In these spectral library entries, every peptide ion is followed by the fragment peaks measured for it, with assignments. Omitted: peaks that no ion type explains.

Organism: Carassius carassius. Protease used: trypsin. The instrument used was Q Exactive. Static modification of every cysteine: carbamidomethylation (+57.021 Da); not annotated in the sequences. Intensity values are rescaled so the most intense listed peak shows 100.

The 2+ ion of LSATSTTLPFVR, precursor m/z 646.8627
173.091=13% <internal AT>;
173.129=16% <a2>;
183.112=20% <b2-H2O>;
518.307=100% <y4>;
631.388=29% <y5>;
732.437=49% <y6>;
833.484=40% <y7>;
920.519=62% <y8>;
1021.561=37% <y9>;
1092.606=48% <y10>
Assignment confidence: 99%